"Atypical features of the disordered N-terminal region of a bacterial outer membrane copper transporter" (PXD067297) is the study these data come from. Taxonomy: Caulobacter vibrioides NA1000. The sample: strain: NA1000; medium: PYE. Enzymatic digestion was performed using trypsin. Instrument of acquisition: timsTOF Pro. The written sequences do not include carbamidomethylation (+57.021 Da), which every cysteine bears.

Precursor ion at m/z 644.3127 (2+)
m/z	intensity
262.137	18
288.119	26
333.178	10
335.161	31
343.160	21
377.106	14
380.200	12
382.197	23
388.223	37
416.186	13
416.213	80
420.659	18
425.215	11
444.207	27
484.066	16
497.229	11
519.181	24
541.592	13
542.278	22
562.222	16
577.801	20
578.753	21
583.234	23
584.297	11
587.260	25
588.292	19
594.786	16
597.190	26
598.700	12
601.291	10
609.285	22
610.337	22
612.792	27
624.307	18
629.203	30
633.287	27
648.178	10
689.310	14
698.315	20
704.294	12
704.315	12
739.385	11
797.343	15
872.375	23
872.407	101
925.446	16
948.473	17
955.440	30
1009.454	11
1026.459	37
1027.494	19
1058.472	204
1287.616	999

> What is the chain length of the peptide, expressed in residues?
13 residues long.

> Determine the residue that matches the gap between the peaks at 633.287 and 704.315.
Gap of 71.028 observed, consistent with residue mass 71.037 for alanine (A).

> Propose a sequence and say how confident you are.
TKGEPAAANDAKN(deam) (confidence 98%)

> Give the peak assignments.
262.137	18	y2
288.119	26	unassigned
333.178	10	y3
335.161	31	unassigned
343.160	21	unassigned
377.106	14	unassigned
380.200	12	unassigned
382.197	23	unassigned
388.223	37	unassigned
416.186	13	unassigned
416.213	80	b4
420.659	18	unassigned
425.215	11	int PAAAN
444.207	27	unassigned
484.066	16	unassigned
497.229	11	unassigned
519.181	24	unassigned
541.592	13	unassigned
542.278	22	unassigned
562.222	16	unassigned
577.801	20	b12²⁺
578.753	21	unassigned
583.234	23	unassigned
584.297	11	b6
587.260	25	unassigned
588.292	19	unassigned
594.786	16	unassigned
597.190	26	unassigned
598.700	12	unassigned
601.291	10	unassigned
609.285	22	unassigned
610.337	22	unassigned
612.792	27	unassigned
624.307	18	unassigned
629.203	30	unassigned
633.287	27	y6
648.178	10	unassigned
689.310	14	unassigned
698.315	20	unassigned
704.294	12	unassigned
704.315	12	y7
739.385	11	unassigned
797.343	15	unassigned
872.375	23	unassigned
872.407	101	y9
925.446	16	unassigned
948.473	17	unassigned
955.440	30	b10
1009.454	11	b11-NH3
1026.459	37	unassigned
1027.494	19	unassigned
1058.472	204	y11
1287.616	999	precursor

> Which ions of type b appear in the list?
b4, b6, b10 and b12.

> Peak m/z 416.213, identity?
The signal at m/z 416.213 corresponds to b4, namely the first 4 residues (TKGE), charge 1+.

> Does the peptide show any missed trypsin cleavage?
2, located after K2 and K12.

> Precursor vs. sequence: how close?
Theoretical m/z = 644.3124, thus error = +0.5 ppm.